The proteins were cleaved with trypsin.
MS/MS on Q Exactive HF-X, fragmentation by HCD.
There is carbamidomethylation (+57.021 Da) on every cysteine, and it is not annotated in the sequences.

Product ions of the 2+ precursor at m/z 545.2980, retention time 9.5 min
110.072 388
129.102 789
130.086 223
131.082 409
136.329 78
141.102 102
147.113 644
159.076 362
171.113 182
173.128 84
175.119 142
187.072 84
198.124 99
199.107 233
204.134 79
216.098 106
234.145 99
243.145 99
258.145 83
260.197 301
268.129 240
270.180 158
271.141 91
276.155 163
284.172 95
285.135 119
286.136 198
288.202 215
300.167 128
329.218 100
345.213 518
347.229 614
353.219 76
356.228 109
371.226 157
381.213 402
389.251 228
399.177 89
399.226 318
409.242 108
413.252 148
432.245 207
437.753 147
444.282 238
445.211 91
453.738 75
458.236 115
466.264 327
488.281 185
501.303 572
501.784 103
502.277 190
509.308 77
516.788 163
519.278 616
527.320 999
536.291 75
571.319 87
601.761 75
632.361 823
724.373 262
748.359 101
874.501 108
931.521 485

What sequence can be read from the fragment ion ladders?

With m/z 545.2980 and charge 2+, the precursor has a neutral mass of 1088.581 Da.

y ions read from the C-terminal end; the starting point is water plus a proton (19.018):
y1 147.113: +128.095 = K
y3 345.213: +198.100 = a gap that may be P + T (this step gives no order)
y4 432.245: +87.032 = S
y5 519.278: +87.033 = S
y6 632.361: +113.083 = L/I
y ion 874.501: +242.140 = a gap that may be E + L/I, or K + N (this step gives no order)
y ion 931.521: +57.020 = G
From the final y ion to the full peptide (MH+): 158.07 = a gap that may be A + S, or G + T (this step gives no order)

For the b series, read from the N-terminus and start from a proton (1.007):
b2 159.076: +158.069 = a gap that may be A + S, or G + T (this step gives no order)
b3 216.098: +57.022 = G
b ion 458.236: +242.138 = a gap that may be E + L/I, or K + N (this step gives no order)
b ion 571.319: +113.083 = L/I

What the steps support is [158.069]G[242.138]LSS[198.100]K; they leave the rest open. I and L are not distinguished.

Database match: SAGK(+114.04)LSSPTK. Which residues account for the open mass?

The gap of 158.069 is SA, calculated 158.069.
The gap of 242.138 is K(+114.04), calculated 242.138.
The gap of 198.100 is PT, calculated 198.100.
Its calculated mass is 1088.583 Da, and the precursor gives 1088.581.

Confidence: very strong
Interpreted peaks:
mz,ion
129.102,y1-H2O
130.086,y1-NH3
131.082,a2
147.113,y1
159.076,b2
216.098,b3
345.213,y3
413.252,int(GK(+114.04)L)
432.245,y4
437.753,y7^2+
458.236,b4
466.264,y8^2+
501.784,y9^2+
519.278,y5
536.291,p-H2O^2+
571.319,b5
632.361,y6
874.501,y7
931.521,y8